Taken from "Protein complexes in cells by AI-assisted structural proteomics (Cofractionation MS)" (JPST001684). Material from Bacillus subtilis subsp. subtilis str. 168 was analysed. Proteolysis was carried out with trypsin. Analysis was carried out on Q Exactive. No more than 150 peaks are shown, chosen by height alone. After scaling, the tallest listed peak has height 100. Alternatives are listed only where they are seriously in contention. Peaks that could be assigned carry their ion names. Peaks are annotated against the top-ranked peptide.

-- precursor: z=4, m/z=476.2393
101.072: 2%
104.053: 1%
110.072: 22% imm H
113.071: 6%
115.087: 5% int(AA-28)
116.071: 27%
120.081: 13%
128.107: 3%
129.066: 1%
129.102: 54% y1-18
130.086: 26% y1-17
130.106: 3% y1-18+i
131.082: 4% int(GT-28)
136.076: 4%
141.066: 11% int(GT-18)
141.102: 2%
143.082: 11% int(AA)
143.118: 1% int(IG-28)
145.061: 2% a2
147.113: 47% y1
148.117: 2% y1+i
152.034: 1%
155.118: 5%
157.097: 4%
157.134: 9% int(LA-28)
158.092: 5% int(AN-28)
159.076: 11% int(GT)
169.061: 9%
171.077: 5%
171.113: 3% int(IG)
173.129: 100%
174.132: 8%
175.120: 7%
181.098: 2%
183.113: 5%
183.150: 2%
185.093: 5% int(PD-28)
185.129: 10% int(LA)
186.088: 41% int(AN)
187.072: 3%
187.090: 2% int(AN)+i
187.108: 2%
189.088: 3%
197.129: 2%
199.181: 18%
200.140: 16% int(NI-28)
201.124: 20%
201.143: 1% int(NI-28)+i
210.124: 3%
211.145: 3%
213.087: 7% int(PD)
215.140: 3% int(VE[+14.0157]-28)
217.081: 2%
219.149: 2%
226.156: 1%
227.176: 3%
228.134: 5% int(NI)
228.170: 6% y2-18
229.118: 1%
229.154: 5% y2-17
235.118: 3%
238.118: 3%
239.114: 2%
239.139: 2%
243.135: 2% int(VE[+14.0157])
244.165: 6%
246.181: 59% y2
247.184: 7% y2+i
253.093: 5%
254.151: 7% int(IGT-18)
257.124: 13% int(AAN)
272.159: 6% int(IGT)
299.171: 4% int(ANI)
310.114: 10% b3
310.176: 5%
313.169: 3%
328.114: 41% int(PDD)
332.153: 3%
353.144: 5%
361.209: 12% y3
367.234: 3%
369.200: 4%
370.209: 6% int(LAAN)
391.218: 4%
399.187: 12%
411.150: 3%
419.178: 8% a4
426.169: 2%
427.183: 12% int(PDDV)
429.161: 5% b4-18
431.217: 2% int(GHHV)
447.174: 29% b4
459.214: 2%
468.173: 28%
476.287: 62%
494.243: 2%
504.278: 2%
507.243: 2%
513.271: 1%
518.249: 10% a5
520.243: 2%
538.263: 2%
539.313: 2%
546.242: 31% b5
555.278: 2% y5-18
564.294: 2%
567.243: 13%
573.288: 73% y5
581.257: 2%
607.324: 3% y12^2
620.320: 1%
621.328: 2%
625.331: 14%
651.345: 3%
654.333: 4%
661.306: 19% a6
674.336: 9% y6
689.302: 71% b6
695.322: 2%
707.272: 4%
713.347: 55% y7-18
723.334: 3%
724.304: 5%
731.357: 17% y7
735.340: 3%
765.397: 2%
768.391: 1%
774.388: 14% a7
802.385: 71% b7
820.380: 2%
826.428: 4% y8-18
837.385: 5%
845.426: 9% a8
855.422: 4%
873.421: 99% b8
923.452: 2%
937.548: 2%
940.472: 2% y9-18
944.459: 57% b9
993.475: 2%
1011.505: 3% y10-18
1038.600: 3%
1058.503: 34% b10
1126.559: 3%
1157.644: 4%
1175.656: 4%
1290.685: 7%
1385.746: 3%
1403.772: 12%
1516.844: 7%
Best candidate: DGHHVE[+14.0157]LAANIGTPDDVK - 0.90
PTMs: methylation on E6
Precursor mass error: +0.1 ppm
Explained intensity: 67%
Protein match: Phosphoenolpyruvate-protein phosphotransferase (ptsI, P08838)
Position in protein: 265-282